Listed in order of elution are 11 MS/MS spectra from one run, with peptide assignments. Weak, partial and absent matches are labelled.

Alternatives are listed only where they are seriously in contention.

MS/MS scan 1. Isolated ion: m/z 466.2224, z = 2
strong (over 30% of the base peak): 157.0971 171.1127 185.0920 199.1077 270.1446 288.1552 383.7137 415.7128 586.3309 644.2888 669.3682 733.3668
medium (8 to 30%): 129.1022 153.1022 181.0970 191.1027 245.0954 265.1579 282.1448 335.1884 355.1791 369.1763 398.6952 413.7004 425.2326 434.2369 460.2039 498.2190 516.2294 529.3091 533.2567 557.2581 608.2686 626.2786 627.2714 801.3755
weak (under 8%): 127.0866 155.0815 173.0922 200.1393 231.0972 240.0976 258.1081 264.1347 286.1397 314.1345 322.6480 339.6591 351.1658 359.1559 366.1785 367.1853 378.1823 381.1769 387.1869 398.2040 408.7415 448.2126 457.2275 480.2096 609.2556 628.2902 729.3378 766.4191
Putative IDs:
1) SPTTEQPTA [98%]
Modifications: none; Share of listed intensity explained: 32%; Measured neutral mass: 930.430 Da
Annotated peaks: 157.10 a2, 173.09 y2-H2O, 185.09 b2, 191.10 y2, 270.14 y3-H2O, 286.14 b3, 288.16 y3, 359.16 internal TEQ, 369.18 b4-H2O, 387.19 b4, 398.20 y4-H2O, 460.20 internal TTEQ, 498.22 b5-H2O, 516.23 b5, 557.26 internal PTTEQ, 626.28 b6-H2O, 628.29 y6-H2O, 644.29 b6, 729.34 y7-H2O

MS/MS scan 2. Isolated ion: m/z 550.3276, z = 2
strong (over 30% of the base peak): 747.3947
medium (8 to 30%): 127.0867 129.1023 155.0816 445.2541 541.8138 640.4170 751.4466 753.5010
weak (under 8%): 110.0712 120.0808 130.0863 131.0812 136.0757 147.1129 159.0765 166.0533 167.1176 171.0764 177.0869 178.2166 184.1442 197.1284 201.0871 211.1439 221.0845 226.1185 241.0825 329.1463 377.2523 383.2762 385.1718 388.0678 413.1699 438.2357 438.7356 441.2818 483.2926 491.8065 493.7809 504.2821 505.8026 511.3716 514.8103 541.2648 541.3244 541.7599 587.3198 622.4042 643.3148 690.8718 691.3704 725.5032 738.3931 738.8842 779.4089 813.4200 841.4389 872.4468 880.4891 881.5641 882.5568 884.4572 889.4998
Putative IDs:
1) RLLKEIQEA [80%]
2) another sequence or form [20%]
Measured neutral mass: 1098.641 Da
Annotated peaks: 201.09 y2-H2O, 329.15 y3-H2O, 377.25 b6++, 383.28 b3, 441.28 b7++, 505.80 b8++, 511.37 b4, 541.32 precursor-H2O++, 541.81 precursor-NH3++, 622.40 b5-H2O, 640.42 b5, 725.50 a6, 753.50 b6, 881.56 b7

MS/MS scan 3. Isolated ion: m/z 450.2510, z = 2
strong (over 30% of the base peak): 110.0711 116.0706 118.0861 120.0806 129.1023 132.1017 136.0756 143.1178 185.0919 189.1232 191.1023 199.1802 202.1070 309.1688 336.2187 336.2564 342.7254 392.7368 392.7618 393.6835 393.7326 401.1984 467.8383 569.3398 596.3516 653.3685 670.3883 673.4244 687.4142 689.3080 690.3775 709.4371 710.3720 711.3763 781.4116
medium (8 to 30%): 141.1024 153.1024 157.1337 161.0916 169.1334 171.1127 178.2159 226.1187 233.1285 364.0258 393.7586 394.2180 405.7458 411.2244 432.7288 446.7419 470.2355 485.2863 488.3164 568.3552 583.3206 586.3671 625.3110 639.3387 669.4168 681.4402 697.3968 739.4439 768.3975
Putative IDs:
1) DPTRLQGI [98%]
Modifications: none; Share of listed intensity explained: 30%; Measured neutral mass: 898.487 Da
Annotated peaks: 132.10 y1, 171.11 y2-H2O, 185.09 a2, 189.12 y2, 392.74 y7++, 470.24 b4, 569.34 y5-NH3, 583.32 b5, 586.37 y5, 596.35 internal PTRLQ, 653.37 internal PTRLQG, 670.39 y6-NH3, 687.41 y6, 711.38 b6, 768.40 b7

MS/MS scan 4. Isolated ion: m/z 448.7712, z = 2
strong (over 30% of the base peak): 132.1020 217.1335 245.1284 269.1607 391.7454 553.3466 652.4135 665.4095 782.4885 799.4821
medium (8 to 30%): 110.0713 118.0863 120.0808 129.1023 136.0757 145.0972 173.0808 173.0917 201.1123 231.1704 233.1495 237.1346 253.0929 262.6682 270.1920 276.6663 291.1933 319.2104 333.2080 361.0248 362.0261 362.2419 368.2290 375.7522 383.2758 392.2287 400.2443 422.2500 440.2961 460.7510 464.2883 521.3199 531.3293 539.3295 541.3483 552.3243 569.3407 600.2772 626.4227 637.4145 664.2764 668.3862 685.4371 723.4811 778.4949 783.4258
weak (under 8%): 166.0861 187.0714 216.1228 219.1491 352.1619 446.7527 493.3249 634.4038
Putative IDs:
1) PFVGKVHI [95%]
Modifications: none; Share of listed intensity explained: 38%; Measured neutral mass: 895.528 Da
Annotated peaks: 110.07 imm. H, 120.08 imm. F, 132.10 y1, 217.13 a2, 245.13 b2, 269.16 y2, 368.23 y3, 400.24 y7++, 422.25 internal GKVH, 553.35 y5, 652.41 y6, 799.48 y7

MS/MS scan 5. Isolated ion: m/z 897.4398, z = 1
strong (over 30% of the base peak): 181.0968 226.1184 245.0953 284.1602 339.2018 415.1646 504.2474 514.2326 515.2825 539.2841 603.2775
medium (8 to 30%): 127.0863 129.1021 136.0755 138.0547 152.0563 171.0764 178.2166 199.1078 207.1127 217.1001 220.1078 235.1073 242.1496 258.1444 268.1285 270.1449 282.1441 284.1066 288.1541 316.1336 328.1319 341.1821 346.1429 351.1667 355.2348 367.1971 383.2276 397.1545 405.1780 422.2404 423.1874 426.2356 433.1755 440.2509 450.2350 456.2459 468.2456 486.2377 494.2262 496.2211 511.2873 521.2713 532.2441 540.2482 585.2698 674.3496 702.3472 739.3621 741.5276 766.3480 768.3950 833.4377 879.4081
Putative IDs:
1) M[+15.9949]PTSVAYI [95%]
Modifications: oxidation on M1; Share of listed intensity explained: 47%; Measured neutral mass: 896.433 Da
Annotated peaks: 136.08 imm. Y, 181.10 b2-CH4SO, 217.10 a2, 245.10 b2, 258.14 internal SVA, 270.14 internal TSV-H2O, 282.14 b3-CH4SO, 288.15 internal TSV, 346.14 b3, 405.18 a4, 415.16 b4-H2O, 433.18 b4, 456.25 internal PTSVA, 468.25 b5-CH4SO, 504.25 a5, 514.23 b5-H2O, 532.24 b5, 539.28 b6-CH4SO, 585.27 b6-H2O, 603.28 b6, 702.35 b7-CH4SO, 766.35 b7, 833.44 precursor-CH4SO

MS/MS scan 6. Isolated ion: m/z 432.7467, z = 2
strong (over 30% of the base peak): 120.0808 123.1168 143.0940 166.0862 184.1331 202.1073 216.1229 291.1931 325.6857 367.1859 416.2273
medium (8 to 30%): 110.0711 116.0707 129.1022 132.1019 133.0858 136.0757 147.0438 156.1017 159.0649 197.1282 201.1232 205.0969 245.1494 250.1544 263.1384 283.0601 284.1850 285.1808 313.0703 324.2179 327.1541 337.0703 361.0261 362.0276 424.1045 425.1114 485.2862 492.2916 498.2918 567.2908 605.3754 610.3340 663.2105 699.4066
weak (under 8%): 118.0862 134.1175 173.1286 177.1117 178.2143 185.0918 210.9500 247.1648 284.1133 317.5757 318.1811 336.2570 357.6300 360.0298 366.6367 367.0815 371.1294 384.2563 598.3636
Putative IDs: unknown
Measured neutral mass: 863.479 Da

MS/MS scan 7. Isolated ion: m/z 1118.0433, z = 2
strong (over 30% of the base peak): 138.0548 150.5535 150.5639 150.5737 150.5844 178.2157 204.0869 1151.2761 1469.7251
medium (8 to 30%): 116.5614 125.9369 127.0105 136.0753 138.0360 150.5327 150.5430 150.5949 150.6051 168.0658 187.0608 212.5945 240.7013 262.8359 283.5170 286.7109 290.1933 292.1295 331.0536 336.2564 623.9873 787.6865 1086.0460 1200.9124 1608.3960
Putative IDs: not identified
Measured neutral mass: 2234.072 Da

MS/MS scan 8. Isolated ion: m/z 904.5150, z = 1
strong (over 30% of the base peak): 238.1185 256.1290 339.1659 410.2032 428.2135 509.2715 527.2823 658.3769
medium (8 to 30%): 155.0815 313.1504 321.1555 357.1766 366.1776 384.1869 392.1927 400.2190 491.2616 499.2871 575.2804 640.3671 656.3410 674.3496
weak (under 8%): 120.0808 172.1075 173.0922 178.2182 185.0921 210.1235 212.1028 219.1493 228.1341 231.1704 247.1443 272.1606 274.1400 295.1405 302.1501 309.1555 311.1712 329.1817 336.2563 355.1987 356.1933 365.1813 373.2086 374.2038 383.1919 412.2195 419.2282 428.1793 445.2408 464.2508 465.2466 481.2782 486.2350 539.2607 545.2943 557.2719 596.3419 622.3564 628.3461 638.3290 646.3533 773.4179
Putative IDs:
1) EINAFVVL [90%]
Modifications: none; Share of listed intensity explained: 30%; Measured neutral mass: 903.508 Da
Annotated peaks: 120.08 imm. F, 231.17 y2, 329.18 a3, 357.18 b3, 400.22 a4, 410.20 b4-H2O, 428.21 b4, 557.27 b5-H2O, 575.28 b5, 646.35 a6, 656.34 b6-H2O, 674.35 b6, 773.42 b7

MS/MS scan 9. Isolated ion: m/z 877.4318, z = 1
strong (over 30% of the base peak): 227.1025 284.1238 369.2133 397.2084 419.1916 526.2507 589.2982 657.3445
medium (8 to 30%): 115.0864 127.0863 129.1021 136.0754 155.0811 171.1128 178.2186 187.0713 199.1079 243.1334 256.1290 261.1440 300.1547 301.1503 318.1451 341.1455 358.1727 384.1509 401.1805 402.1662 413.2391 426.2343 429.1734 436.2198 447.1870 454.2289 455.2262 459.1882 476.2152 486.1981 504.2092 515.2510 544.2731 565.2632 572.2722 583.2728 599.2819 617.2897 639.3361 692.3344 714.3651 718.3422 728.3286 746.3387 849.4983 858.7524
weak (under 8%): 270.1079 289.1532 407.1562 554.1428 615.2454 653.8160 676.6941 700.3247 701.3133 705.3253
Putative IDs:
1) YGPEGLEL [98%]
Modifications: none; Share of listed intensity explained: 55%; Measured neutral mass: 876.425 Da
Annotated peaks: 136.08 imm. Y, 243.13 y2-H2O, 261.14 y2, 284.12 internal GPE, 300.15 internal EGL, 318.15 b3, 341.15 internal GPEG, 397.21 internal PEGL, 413.24 y4-H2O, 419.19 a4, 429.17 b4-H2O, 447.19 b4, 476.22 a5, 486.20 b5-H2O, 504.21 b5, 526.25 internal PEGLE, 589.30 a6, 599.28 b6-H2O, 617.29 b6, 639.34 y6-H2O, 657.34 y6, 714.37 y7, 718.34 a7, 728.33 b7-H2O, 746.34 b7

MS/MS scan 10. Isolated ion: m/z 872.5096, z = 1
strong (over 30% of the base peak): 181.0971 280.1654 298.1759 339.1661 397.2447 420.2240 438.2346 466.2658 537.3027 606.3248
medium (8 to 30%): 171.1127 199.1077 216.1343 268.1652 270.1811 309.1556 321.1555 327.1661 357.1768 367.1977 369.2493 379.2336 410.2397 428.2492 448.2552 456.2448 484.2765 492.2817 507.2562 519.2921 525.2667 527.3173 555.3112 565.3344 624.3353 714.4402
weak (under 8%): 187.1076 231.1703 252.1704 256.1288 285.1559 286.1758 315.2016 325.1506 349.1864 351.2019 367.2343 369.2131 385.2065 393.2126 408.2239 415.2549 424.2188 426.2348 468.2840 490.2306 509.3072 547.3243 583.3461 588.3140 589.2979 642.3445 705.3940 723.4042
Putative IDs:
1) SAPTVVSVL [95%]
Modifications: none; Share of listed intensity explained: 51%; Measured neutral mass: 871.502 Da
Annotated peaks: 231.17 y2, 256.13 b3, 268.17 internal VVS-H2O, 280.17 internal PTV-H2O, 286.18 internal VVS, 298.18 internal PTV, 339.17 b4-H2O, 357.18 b4, 369.21 internal APTV, 397.24 internal PTVV, 428.25 a5, 438.23 b5-H2O, 456.24 b5, 484.28 internal PTVVS, 527.32 a6, 537.30 b6-H2O, 555.31 b6, 583.35 internal PTVVSV, 624.34 b7-H2O, 642.34 b7, 714.44 y7, 723.40 b8-H2O

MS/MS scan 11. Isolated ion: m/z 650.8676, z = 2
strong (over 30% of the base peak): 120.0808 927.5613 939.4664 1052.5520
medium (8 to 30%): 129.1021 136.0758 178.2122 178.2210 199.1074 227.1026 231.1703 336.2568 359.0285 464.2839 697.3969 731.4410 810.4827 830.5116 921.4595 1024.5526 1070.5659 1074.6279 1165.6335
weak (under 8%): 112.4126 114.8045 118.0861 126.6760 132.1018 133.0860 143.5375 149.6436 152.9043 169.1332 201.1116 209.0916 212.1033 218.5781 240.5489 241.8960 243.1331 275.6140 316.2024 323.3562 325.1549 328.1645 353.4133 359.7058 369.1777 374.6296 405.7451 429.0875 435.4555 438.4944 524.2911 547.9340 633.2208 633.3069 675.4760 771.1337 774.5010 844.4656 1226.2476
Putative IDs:
1) EPFPVGRSSLLV [98%]
Modifications: none; Share of listed intensity explained: 57%; Measured neutral mass: 1299.721 Da
Annotated peaks: 118.09 y1, 120.08 imm. F, 199.11 a2, 209.09 b2-H2O, 227.10 b2, 231.17 y2, 464.28 y9++, 731.44 y7, 830.51 y8, 927.56 y9, 939.47 b9-H2O, 1052.55 b10-H2O, 1070.57 b10, 1074.63 y10, 1165.63 b11-H2O

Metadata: Species sampled: Homo sapiens. The samples were not digested with a protease. MS/MS on Orbitrap Fusion Lumos, fragmentation by HCD.